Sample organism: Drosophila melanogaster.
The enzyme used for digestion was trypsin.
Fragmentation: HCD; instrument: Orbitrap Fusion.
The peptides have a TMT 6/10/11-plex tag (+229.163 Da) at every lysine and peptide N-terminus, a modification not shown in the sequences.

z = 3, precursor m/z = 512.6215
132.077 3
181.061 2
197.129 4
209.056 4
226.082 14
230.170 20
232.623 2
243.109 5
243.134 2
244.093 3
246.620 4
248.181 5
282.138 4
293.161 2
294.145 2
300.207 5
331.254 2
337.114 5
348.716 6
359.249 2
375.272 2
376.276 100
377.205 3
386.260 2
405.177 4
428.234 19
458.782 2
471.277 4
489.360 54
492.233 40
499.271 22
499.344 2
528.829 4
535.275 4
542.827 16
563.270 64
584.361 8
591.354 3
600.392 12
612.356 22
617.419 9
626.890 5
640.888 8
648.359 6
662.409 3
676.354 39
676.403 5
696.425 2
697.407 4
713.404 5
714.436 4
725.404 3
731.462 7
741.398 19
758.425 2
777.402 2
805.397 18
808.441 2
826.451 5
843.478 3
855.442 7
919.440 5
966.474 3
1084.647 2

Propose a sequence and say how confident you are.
{"M[Oxidation]DALENQLK": "high"}

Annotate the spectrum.
226.082 int. EN-H2O
230.170 whole tag
243.109 int. NQ
243.134 int. LE
244.093 int. EN
359.249 y1-NH3
376.276 y1
377.205 b1
428.234 b2-CH4SO
489.360 y2
492.233 b2
499.271 b3-CH4SO
535.275 a3
563.270 b3
600.392 y3-NH3
612.356 b4-CH4SO
617.419 y3
648.359 a4
676.354 b4
714.436 y4-NH3
731.462 y4
741.398 b5-CH4SO
777.402 a5
805.397 b5
843.478 y5-NH3
855.442 b6-CH4SO
919.440 b6

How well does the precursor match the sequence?
The expected m/z is 512.6216, making the error -0.3 ppm.

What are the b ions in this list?
b1, b2, b3, b4, b5 and b6.

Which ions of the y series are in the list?
y1, y2, y3 and y4.